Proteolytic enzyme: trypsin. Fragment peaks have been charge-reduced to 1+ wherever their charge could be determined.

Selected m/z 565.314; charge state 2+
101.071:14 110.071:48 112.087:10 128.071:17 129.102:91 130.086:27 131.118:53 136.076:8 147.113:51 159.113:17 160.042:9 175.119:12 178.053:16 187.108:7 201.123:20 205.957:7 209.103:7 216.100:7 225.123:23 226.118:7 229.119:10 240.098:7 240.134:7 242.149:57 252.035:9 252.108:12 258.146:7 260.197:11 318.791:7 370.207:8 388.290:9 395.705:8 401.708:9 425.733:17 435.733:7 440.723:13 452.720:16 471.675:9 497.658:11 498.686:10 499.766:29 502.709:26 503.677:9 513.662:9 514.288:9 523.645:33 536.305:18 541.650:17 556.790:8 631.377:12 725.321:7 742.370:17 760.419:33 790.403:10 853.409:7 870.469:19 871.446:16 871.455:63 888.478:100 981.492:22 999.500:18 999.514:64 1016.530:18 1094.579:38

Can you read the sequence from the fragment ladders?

Converting the precursor at m/z 565.314 (2+) to neutral mass gives 1128.613 Da.

Reading from the C-terminal end, the y series starts at water plus a proton (19.018):
y1 147.113: +128.095 = K
y2 260.197: +113.084 = L/I
y3 388.290: +128.093 = K
y5 631.377: +243.087 = a gap that fits D + Q, or E + N, or G + W (order open)
y6 760.419: +129.042 = E
y7 888.478: +128.059 = Q
y8 1016.530: +128.052 = Q
Whole peptide (MH+) minus the last y ion: 113.09 = L/I

b ions in order from the N-terminus, measured from a proton (1.007):
b2 242.149: +241.142 = a gap that fits L/I + Q (order open)
b3 370.207: +128.058 = Q

Putting the steps together: LQQE(243.087 Da)KLK. This is not a full sequence. Read L as L or I.

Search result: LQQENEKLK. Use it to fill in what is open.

The gap of 243.087 is NE, calculated 243.086.
The peptide's calculated mass is 1128.614 Da.

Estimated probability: 99%
Marked peaks:
888.478  y7
129.102  y1-H2O
999.514  y8-NH3
871.455  y7-NH3
242.149  b2
147.113  y1
760.419  y6
499.766  y8-H2O^2+
130.086  y1-NH3
225.123  b2-NH3
870.469  y7-H2O
1016.530  y8
101.071  imm(Q)
631.377  y5
260.197  y2
388.290  y3
370.207  b3
258.146  internal-EK
853.409  b7-NH3
240.134  internal-EK-H2O
435.733  y7-H2O^2+